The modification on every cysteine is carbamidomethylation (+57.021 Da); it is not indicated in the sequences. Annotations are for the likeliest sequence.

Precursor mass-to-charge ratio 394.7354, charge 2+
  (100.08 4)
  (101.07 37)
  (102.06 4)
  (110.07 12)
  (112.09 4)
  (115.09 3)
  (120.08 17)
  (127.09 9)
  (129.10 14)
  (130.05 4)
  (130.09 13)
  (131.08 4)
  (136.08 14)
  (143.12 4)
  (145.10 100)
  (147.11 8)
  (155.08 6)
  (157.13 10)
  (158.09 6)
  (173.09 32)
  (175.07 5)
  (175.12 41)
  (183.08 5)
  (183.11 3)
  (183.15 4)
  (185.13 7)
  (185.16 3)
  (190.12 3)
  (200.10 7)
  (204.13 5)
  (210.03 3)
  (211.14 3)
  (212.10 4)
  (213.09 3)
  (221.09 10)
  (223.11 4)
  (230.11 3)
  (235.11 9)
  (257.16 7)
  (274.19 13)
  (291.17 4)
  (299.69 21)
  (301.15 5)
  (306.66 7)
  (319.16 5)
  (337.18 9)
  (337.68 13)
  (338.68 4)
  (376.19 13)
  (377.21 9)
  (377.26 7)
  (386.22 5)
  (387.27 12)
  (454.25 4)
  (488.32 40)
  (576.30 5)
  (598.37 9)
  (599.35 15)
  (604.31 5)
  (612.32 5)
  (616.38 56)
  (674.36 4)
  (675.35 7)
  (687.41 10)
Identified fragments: 101.07 imm Q | 112.09 imm R-NH3 | 145.10 a2 | 155.08 b2-H2O | 158.09 y1-NH3 | 173.09 b2 | 175.12 y1 | 200.10 internal AQ | 212.10 internal QT-H2O | 230.11 internal QT | 257.16 y2-NH3 | 274.19 y2 | 299.69 y5-H2O++ | 301.15 b3 | 387.27 y3 | 488.32 y4 | 598.37 y5-H2O | 599.35 y5-NH3 | 616.38 y5 | 687.41 y6
ID: TAQTLVR
How sure: 99%
Mods: none
Elemental formula: C33H61N11O11
Calculated monoisotopic mass: 787.4552 Da
Matched intensity: 59%
Bonds covered: 6 of 6
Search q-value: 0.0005
From protein: Interleukin enhancer-binding factor 2 (ILF2, Q12905)
Termini: one end was not made by the enzyme

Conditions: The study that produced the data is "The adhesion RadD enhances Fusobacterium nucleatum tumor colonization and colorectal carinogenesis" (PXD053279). The sample material stems from Homo sapiens. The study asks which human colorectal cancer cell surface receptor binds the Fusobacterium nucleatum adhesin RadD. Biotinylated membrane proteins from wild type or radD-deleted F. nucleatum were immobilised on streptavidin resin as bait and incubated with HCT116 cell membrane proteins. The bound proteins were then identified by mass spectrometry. Conditions of this sample: strain: HCT116 (prey membrane proteins); material: streptavidin pull-down eluate; genotype: wild type F. nucleatum bait; treatment: bait: biotinylated F. nucleatum membrane proteins. Proteolysis was carried out with trypsin. Instrument: Q Exactive HF, HCD.